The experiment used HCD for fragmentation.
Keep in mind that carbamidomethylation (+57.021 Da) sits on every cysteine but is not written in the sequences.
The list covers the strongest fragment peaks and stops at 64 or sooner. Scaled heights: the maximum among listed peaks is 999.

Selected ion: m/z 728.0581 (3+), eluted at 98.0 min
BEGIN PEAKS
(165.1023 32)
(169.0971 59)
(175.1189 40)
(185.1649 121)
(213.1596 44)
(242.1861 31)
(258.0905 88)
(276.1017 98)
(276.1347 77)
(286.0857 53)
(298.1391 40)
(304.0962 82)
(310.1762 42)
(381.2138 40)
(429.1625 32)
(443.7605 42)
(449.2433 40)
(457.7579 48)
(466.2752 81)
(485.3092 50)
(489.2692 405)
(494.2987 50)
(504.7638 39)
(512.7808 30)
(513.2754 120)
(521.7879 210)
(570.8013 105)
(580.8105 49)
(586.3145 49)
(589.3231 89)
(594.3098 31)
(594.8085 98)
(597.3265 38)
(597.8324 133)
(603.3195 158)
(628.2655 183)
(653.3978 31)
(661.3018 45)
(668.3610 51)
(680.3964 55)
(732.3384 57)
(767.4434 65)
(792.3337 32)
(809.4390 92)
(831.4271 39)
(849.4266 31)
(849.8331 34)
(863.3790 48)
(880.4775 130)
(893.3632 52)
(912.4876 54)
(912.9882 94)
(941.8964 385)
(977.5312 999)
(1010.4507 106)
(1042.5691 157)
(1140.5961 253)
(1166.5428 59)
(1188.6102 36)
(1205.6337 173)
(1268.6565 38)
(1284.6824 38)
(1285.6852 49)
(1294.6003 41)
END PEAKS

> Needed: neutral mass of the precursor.
Applying (m/z − 1.00728) × 3 yields 2181.152 Da.

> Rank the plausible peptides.
KLKDPANFQYPAESVLAYK (confidence 0.99)

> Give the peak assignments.
310.1762 [y2+], 381.2138 [y3+], 494.2987 [y4+], 680.3964 [y6+], 809.4390 [y7+], 880.4775 [y8+], 977.5312 [y9+], 489.2692 [y9++], 1140.5961 [y10+], 570.8013 [y10++], 1268.6565 [y11+], 849.4266 [y15++], 242.1861 [b2+], 485.3092 [b4+], 653.3978 [b6+], 767.4434 [b7+], 457.7579 [b8++], 1042.5691 [b9+], 521.7879 [b9++], 1205.6337 [b10+], 603.3195 [b10++], 449.2433 [b8-NH3++], 512.7808 [b9-H2O++], 513.2754 [b9-NH3++], 1188.6102 [b10-NH3+], 594.3098 [b10-H2O++], 594.8085 [b10-NH3++], 1284.6824 [b11-H2O+], 169.0971 [internal PA], 185.1649 [internal VL-CO], 213.1596 [internal VL], 276.1347 [internal FQ], 298.1391 [internal PAE], 597.3265 [internal PAESVL], 1285.6852 [b11-H2O+ 13C]